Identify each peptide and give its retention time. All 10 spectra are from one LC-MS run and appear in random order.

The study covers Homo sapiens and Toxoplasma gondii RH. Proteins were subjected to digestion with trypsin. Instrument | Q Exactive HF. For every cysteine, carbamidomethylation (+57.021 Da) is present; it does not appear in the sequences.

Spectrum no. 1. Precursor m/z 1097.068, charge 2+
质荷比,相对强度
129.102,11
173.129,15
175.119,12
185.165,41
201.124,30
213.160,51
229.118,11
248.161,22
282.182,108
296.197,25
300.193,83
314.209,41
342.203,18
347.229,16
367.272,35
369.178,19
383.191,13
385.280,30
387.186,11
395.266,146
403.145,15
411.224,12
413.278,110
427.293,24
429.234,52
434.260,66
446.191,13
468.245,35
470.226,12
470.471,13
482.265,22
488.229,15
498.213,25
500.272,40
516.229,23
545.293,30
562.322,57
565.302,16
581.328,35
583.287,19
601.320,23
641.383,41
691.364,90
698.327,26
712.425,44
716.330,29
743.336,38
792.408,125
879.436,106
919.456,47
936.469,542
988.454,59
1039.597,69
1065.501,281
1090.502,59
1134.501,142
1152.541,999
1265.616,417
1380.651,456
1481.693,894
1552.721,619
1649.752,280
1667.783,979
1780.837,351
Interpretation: VISLIDATDLSEGSTEQSVTK
Estimated confidence: firm, 99%
Fragment ions: 248.161 [y2+], 347.229 [y3+], 434.260 [y4+], 562.322 [y5+], 691.364 [y6+], 792.408 [y7+], 879.436 [y8+], 936.469 [y9+], 1065.501 [y10+], 1152.541 [y11+], 1265.616 [y12+], 1380.651 [y13+], 1481.693 [y14+], 1552.721 [y15+], 1667.783 [y16+], 1780.837 [y17+], 213.160 [b2+], 300.193 [b3+], 413.278 [b4+], 641.383 [b6+], 712.425 [b7+], 129.102 [y1-H2O+], 545.293 [y5-NH3+], 1649.752 [y16-H2O+], 282.182 [b3-H2O+], 395.266 [b4-H2O+], 185.165 [a2+], 385.280 [a4+], 173.129 [int(IS-CO)], 201.124 [int(IS)], 229.118 [int(ID)], 296.197 [int(ISL-H2O)], 314.209 [int(ISL)], 342.203 [int(LID)], 387.186 [int(LSEG)], 403.145 [int(DATD)], 427.293 [int(ISLI)], 429.234 [int(SLID)], 446.191 [int(STEQ)]
Recorded at 155.0 min

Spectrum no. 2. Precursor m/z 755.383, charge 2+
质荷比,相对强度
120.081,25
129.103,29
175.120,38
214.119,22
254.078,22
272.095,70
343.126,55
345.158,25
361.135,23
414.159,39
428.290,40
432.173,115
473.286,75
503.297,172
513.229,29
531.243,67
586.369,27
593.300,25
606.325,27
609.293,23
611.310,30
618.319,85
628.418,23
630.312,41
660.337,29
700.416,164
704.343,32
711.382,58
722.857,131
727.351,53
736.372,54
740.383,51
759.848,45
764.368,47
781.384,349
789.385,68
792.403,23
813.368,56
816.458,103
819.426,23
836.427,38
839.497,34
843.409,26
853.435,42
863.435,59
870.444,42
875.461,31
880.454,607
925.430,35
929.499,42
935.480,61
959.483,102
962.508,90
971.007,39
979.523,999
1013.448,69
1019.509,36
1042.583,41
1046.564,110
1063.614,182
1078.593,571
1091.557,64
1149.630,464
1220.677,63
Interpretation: DSSAAVVVYDITNR
Estimated confidence: firm, 99%
Fragment ions: 175.120 [y1+], 503.297 [y4+], 618.319 [y5+], 781.384 [y6+], 880.454 [y7+], 979.523 [y8+], 1078.593 [y9+], 1149.630 [y10+], 1220.677 [y11+], 361.135 [b4+], 432.173 [b5+], 531.243 [b6+], 630.312 [b7+], 764.368 [y6-NH3+], 863.435 [y7-NH3+], 962.508 [y8-NH3+], 343.126 [b4-H2O+], 414.159 [b5-H2O+], 513.229 [b6-H2O+]
Recorded at 133.7 min

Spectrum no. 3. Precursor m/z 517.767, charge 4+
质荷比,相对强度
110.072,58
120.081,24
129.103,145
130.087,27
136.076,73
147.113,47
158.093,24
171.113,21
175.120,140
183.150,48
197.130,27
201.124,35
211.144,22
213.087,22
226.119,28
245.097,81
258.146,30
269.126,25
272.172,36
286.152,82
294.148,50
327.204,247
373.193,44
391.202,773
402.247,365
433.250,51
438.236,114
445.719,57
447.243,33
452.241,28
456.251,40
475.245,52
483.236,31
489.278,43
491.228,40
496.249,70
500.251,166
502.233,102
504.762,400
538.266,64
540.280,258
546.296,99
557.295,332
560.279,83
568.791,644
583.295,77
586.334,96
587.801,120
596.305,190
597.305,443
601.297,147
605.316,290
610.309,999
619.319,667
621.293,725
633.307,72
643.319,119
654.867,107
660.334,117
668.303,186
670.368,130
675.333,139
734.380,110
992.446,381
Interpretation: KVGIEQTHDAGTPITEPM[+15.9949]K
Estimated confidence: firm, 99%
Fragment ions: 147.113 [y1+], 294.148 [y2+], 391.202 [y3+], 621.293 [y5+], 734.380 [y6+], 447.243 [b8++], 504.762 [b9++], 540.280 [b10++], 568.791 [b11++], 619.319 [b12++], 129.103 [y1-H2O+], 130.087 [y1-NH3+], 327.204 [y3-CH4SO+], 373.193 [y3-H2O+], 502.233 [y4-H2O+], 557.295 [y5-CH4SO+], 211.144 [b2-NH3+], 496.249 [b9-NH3++], 560.279 [b11-NH3++], 610.309 [b12-H2O++], 171.113 [int(GI)], 245.097 [int(PM[+15.9949])], 110.072 [H immonium]
Recorded at 50.5 min

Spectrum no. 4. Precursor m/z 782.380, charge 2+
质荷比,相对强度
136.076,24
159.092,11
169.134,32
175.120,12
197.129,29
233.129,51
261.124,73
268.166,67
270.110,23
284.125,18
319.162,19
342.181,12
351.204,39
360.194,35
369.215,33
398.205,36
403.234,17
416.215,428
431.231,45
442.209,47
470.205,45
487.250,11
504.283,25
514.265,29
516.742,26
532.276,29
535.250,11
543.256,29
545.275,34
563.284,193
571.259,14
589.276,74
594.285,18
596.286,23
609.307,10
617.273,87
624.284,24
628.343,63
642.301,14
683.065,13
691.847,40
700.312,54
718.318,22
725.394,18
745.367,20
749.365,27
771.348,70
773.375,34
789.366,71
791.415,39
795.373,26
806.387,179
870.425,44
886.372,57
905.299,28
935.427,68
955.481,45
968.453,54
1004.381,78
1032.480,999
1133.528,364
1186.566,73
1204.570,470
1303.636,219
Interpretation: YPVATPEGWFPGDK
Estimated confidence: firm, 99%
Fragment ions: 319.162 [y3+], 416.215 [y4+], 563.284 [y5+], 749.365 [y6+], 806.387 [y7+], 935.427 [y8+], 1032.480 [y9+], 516.742 [y9++], 1133.528 [y10+], 1204.570 [y11+], 1303.636 [y12+], 261.124 [b2+], 360.194 [b3+], 431.231 [b4+], 532.276 [b5+], 398.205 [y4-H2O+], 545.275 [y5-H2O+], 789.366 [y7-NH3+], 1186.566 [y11-H2O+], 691.847 [y13-H2O++], 342.181 [b3-H2O+], 514.265 [b5-H2O+], 233.129 [a2+], 403.234 [a4+], 504.283 [a5+], 773.375 [p-H2O++], 169.134 [int(PV-CO)], 197.129 [int(PV)], 268.166 [int(PVA)], 270.110 [int(PGD)], 284.125 [int(PEG)], 369.215 [int(PVAT)], 470.205 [int(PEGW)], 617.273 [int(PEGWF)], 136.076 [Y immonium], 159.092 [W immonium]
Recorded at 144.2 min

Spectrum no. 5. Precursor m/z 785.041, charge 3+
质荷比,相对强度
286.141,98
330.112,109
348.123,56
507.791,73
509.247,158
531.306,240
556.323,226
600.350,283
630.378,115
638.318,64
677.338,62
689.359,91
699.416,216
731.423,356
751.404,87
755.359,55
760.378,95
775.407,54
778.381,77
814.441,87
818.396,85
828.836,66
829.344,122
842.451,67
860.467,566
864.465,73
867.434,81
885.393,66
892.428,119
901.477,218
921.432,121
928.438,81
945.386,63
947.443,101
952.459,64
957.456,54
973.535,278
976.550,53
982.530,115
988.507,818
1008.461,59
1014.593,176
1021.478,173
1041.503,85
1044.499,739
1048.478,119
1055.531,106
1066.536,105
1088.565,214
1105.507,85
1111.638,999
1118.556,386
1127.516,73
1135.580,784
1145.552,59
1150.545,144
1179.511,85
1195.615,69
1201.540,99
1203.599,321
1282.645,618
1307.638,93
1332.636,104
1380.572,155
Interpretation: GGSVHAPATNEEDDLETVGWLR
Estimated confidence: firm, 99%
Fragment ions: 531.306 [y4+], 630.378 [y5+], 731.423 [y6+], 860.467 [y7+], 973.535 [y8+], 1088.565 [y9+], 1203.599 [y10+], 1332.636 [y11+], 509.247 [b6+], 677.338 [b8+], 778.381 [b9+], 892.428 [b10+], 1021.478 [b11+], 1380.572 [b14+], 842.451 [y7-H2O+], 760.378 [b9-H2O+]
Further peaks fit a co-eluting peptide: DAVFFSSDVPSGALR [z=2] - 286.141 [b3+], 600.350 [y6+], 699.416 [y7+], 814.441 [y8+], 901.477 [y9+], 988.507 [y10+], 1135.580 [y11+], 1282.645 [y12+]
Recorded at 150.6 min

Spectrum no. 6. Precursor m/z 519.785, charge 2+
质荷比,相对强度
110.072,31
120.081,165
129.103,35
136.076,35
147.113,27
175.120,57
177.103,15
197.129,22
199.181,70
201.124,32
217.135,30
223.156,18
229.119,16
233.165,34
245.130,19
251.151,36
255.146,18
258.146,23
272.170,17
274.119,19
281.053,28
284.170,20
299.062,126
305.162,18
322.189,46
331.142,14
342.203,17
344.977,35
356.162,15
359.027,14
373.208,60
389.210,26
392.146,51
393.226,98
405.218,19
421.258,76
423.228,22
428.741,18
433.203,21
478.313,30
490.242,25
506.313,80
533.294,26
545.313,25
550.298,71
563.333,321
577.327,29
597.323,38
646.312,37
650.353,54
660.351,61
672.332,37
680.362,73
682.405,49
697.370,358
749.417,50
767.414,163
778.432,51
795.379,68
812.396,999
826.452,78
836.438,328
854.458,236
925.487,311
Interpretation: IIDFEVFR
Estimated confidence: firm, 99%
Fragment ions: 175.120 [y1+], 322.189 [y2+], 421.258 [y3+], 550.298 [y4+], 697.370 [y5+], 812.396 [y6+], 925.487 [y7+], 342.203 [b3+], 305.162 [y2-NH3+], 199.181 [a2+], 201.124 [int(ID-CO)], 229.119 [int(ID)], 392.146 [int(DFE)], 120.081 [F immonium]
Recorded at 177.6 min

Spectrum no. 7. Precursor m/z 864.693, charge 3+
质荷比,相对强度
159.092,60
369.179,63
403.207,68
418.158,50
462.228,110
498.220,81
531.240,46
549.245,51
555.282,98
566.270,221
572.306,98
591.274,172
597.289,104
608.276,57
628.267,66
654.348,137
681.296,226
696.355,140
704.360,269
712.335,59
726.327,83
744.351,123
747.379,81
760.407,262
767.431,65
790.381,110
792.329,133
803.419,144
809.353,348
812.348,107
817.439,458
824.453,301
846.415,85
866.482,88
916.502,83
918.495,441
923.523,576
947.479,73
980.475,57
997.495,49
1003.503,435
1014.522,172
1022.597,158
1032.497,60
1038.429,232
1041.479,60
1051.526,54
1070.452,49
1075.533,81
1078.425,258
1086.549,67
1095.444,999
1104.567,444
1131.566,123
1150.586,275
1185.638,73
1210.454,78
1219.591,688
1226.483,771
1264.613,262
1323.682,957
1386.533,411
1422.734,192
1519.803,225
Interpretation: SSQDLNVFEWCMGNDQDYNNR
Estimated confidence: firm, 99%
Fragment ions: 403.207 [y3+], 566.270 [y4+], 681.296 [y5+], 809.353 [y6+], 1038.429 [y8+], 1095.444 [y9+], 1226.483 [y10+], 1386.533 [y11+], 418.158 [b4+], 531.240 [b5+], 744.351 [b7+], 549.245 [y4-NH3+], 792.329 [y6-NH3+], 1078.425 [y9-NH3+], 628.267 [b6-NH3+], 159.092 [W immonium]
Further peaks fit a co-eluting peptide: YPALTKPENQDIDWTLLEGETR [z=3] - 462.228 [y4+], 591.274 [y5+], 704.360 [y6+], 817.439 [y7+], 918.495 [y8+], 1014.522 [b9+], 1104.567 [y9+], 1219.591 [y10+]
Recorded at 188.1 min

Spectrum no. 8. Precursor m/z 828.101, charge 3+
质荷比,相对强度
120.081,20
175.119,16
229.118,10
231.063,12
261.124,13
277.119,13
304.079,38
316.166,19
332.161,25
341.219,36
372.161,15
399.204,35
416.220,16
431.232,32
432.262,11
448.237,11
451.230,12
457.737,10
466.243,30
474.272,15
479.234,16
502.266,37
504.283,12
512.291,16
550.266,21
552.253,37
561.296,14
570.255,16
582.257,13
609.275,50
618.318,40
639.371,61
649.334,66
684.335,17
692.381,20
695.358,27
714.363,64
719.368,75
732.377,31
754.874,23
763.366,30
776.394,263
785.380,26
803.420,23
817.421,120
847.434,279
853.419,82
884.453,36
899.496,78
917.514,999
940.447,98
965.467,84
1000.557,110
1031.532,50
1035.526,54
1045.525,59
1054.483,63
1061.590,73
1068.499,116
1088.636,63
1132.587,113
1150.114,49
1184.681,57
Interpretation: FAPYAVAPAFPFATLAAGTGETGVR
Estimated confidence: firm, 99%
Fragment ions: 175.119 [y1+], 432.262 [y4+], 561.296 [y5+], 618.318 [y6+], 719.368 [y7+], 776.394 [y8+], 847.434 [y9+], 1031.532 [y11+], 316.166 [b3+], 479.234 [b4+], 550.266 [b5+], 649.334 [b6+], 817.421 [b8+], 1035.526 [b10+], 1132.587 [b11+], 451.230 [y10-NH3++], 332.161 [int(APY)], 431.232 [int(PYAV)], 502.266 [int(PYAVA)], 120.081 [F immonium]
Recorded at 288.9 min

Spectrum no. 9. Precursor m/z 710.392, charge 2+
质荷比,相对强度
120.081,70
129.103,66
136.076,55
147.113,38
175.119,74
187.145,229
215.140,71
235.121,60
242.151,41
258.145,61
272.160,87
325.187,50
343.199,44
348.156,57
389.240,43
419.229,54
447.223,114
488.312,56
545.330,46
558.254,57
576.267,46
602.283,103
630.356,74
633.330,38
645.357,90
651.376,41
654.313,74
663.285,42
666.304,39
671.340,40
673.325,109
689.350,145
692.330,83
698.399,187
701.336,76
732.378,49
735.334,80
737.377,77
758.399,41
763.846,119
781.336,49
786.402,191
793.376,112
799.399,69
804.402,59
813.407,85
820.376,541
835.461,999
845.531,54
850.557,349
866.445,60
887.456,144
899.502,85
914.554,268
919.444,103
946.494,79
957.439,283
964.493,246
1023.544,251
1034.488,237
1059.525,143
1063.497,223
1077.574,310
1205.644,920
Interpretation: TIGALEPSYVIEK
Estimated confidence: firm, 99%
Fragment ions: 147.113 [y1+], 389.240 [y3+], 488.312 [y4+], 651.376 [y5+], 835.461 [y7+], 964.493 [y8+], 1077.574 [y9+], 1205.644 [y11+], 215.140 [b2+], 272.160 [b3+], 343.199 [b4+], 129.103 [y1-H2O+], 258.145 [y2-H2O+], 946.494 [y8-H2O+], 325.187 [b4-H2O+], 187.145 [a2+], 242.151 [int(IGA)], 348.156 [int(PSY)], 447.223 [int(PSYV)], 689.350 [int(PSYVIE)], 136.076 [Y immonium]
Recorded at 108.5 min

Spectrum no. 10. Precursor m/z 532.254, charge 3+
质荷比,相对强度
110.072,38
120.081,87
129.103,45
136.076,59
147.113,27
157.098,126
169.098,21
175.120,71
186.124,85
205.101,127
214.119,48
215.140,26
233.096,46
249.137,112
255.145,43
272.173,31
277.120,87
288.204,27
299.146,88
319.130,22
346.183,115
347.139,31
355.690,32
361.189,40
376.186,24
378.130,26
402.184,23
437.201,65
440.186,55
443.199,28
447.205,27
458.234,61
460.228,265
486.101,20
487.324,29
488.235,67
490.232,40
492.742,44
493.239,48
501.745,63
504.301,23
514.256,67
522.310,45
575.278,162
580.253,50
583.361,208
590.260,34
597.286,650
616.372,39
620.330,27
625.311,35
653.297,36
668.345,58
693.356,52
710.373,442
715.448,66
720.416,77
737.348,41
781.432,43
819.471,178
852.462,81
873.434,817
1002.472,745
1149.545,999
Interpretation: TMNVFEYIHNGGGR
Estimated confidence: firm, 99%
Fragment ions: 175.120 [y1+], 346.183 [y4+], 460.228 [y5+], 597.286 [y6+], 299.146 [y6++], 710.373 [y7+], 355.690 [y7++], 873.434 [y8+], 1002.472 [y9+], 501.745 [y9++], 1149.545 [y10+], 575.278 [y10++], 233.096 [b2+], 347.139 [b3+], 443.199 [y5-NH3+], 580.253 [y6-NH3+], 492.742 [y9-H2O++], 205.101 [a2+], 186.124 [int(NV-CO)], 214.119 [int(NV)], 277.120 [int(FE)], 361.189 [int(NVF)], 376.186 [int(VFE)], 440.186 [int(FEY)], 490.232 [int(NVFE)], 110.072 [H immonium], 120.081 [F immonium], 136.076 [Y immonium], 493.239 [y9-H2O++ 13C]
Recorded at 139.6 min